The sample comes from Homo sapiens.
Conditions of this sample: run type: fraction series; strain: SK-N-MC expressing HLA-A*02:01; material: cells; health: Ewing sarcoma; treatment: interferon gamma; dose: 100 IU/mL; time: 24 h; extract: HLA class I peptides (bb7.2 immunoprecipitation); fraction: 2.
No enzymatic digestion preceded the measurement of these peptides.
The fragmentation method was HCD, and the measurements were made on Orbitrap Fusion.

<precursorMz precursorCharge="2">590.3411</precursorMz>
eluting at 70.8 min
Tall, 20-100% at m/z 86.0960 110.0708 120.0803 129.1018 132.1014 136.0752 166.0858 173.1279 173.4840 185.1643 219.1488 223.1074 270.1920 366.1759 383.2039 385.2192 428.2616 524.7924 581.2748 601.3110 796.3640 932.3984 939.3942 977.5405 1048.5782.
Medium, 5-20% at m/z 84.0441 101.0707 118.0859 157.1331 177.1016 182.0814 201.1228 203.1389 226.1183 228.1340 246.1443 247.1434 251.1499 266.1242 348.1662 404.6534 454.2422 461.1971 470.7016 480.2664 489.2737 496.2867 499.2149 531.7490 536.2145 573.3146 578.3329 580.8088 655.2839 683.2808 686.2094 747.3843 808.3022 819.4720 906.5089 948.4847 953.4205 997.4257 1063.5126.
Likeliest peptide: VLLDHIQSAAL (prob. 0.99)
Formula: C53H90N14O16; Precursor mass error: +1.5 ppm; Intensity explained: 28%; Species: Homo sapiens
Labelled peaks: imm. L/I 86.10; imm. H 110.07; b10++ 524.79; b10+ 1048.58; y1+ 132.10; b9+ 977.54; a2+ 185.16; internal-LDH 366.18; y2+ 203.14; b9-H2O++ 480.27; imm. Q 101.07; imm. Q-NH3 84.04; b7+ 819.47; b8+ 906.51; b5+ 578.33